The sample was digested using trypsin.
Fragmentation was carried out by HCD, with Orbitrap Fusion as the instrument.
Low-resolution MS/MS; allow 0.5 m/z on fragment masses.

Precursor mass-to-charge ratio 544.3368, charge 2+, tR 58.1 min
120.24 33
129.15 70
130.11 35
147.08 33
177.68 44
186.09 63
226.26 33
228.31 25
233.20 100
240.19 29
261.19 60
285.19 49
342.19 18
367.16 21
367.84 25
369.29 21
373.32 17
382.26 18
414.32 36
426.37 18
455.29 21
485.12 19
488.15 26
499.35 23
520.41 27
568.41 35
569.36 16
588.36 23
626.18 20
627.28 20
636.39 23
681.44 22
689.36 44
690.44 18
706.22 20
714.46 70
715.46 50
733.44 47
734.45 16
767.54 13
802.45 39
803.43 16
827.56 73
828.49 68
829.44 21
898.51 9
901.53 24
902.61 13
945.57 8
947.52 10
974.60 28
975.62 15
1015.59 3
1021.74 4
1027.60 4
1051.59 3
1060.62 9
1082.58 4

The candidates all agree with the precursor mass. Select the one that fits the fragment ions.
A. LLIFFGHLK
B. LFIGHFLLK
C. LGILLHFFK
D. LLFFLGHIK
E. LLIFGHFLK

The answer is B. b and y ions matched to peaks: 5 for A, 12 for B, 3 for C, 6 for D and 6 for E.

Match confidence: 99%
Labelled peaks: imm F at 120.24 | y1-H2O at 129.15 | y1 at 147.08 | a2 at 233.20 | b2 at 261.19 | y3 at 373.32 | y7²⁺ at 414.32 | y4 at 520.41 | b5 at 568.41 | b5 13C at 569.36 | y6 at 714.46 | y7 at 827.56 | y8 at 974.60 | y8 13C at 975.62